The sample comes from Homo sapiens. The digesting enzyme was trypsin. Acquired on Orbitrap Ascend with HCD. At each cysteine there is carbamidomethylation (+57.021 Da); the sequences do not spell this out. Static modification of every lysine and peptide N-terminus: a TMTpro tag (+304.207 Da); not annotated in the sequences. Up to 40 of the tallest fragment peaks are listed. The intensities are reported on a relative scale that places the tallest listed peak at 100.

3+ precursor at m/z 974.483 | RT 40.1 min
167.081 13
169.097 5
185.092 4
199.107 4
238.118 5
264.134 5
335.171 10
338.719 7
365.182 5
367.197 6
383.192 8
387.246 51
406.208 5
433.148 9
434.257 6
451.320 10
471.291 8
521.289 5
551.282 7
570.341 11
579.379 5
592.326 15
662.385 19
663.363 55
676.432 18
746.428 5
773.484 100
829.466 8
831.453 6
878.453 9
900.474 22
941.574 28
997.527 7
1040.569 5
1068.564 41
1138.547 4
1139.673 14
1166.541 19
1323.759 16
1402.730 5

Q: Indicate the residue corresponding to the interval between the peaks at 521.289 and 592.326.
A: Subtraction gives 71.037, which matches the residue mass of alanine (A) (71.037).

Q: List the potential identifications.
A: ESAAPAS(ph)PAPS(ph)PAPSPTPAPPQK
Certainty: confident, 99%
Alternatives: none

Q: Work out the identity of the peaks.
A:
internal PS-H2O	167.081
internal AP	169.097
internal PS	185.092
internal PT	199.107
y3++	338.719
internal PTPA	367.197
internal PSPT	383.192
y4++	387.246
internal PAS(ph)P	433.148
b1+	434.257
y1+	451.320
y6++	471.291
b2+	521.289
internal PAPSPT	551.282
y8++	570.341
y2+	579.379
b3+	592.326
y10++	662.385
b4+	663.363
y3+	676.432
y12++	746.428
y4+	773.484
y14-H3PO4++	829.466
b6+	831.453
y14++	878.453
b7-H3PO4+	900.474
y6+	941.574
b8-H3PO4+	997.527
b9-H3PO4+	1068.564
a9+	1138.547
y8+	1139.673
b9+	1166.541
y10+	1323.759

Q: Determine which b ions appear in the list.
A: b1, b2, b3, b4, b6 and b9.

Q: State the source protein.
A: MAP7 domain-containing protein 1 (MAP7D1, Q3KQU3), residues 538 to 560.

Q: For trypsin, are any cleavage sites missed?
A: No missed cleavages.